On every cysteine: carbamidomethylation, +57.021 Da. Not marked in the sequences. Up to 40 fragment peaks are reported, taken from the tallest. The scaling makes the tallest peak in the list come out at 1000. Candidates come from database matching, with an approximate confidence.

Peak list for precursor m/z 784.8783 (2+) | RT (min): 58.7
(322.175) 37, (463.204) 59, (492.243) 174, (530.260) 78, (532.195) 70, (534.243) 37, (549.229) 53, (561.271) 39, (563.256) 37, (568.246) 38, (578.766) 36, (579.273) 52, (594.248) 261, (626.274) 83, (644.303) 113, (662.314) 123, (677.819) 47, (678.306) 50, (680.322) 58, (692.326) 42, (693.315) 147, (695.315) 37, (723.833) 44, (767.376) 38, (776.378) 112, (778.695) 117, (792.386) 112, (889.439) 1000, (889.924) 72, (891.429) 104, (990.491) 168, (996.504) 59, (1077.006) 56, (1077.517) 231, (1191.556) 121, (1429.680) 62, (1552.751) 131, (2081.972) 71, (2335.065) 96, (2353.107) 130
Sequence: ITYNSTPVVMGACR (confidence 99%)
Monoisotopic mass: 1567.7487 Da | Precursor mass error: -4.2 ppm | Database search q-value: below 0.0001 | Protein match: Probable acid phosphatase SPBC4.06 (SPBC4.06, Q9USS6) | Residues: 412-425
Peak labels:
(322.175) 37 [none], (463.204) 59 [y4], (492.243) 174 [b4], (530.260) 78 [y10-H2O²⁺], (532.195) 70 [none], (534.243) 37 [none], (549.229) 53 [none], (561.271) 39 [b5-H2O], (563.256) 37 [none], (568.246) 38 [none], (578.766) 36 [none], (579.273) 52 [b5], (594.248) 261 [y5], (626.274) 83 [none], (644.303) 113 [none], (662.314) 123 [b6-H2O], (677.819) 47 [y12²⁺], (678.306) 50 [none], (680.322) 58 [b6], (692.326) 42 [none], (693.315) 147 [y6], (695.315) 37 [none], (723.833) 44 [none], (767.376) 38 [none], (776.378) 112 [precursor-NH3²⁺], (778.695) 117 [none], (792.386) 112 [y7], (889.439) 1000 [y8], (889.924) 72 [none], (891.429) 104 [none], (990.491) 168 [y9], (996.504) 59 [none], (1077.006) 56 [none], (1077.517) 231 [y10], (1191.556) 121 [y11], (1429.680) 62 [none], (1552.751) 131 [none], (2081.972) 71 [none], (2335.065) 96 [none], (2353.107) 130 [none]

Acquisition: Derived from Schizosaccharomyces pombe 927. The study identifies translational activators (Cbp7, Cbp8) and partners controlling Cytb and Cox1 synthesis in fission yeast mitochondria. cMyc-tagged Cbp7, Mrh5 and Ppr4 were immunoprecipitated from mitochondrial extracts, with an untagged wild type as control, and co-purifying proteins were identified by LC-MS/MS. Experimental condition: material: mitochondria; extract: anti-cMyc immunoprecipitate. Protease for the digest: trypsin. Source instrument: timsTOF Pro.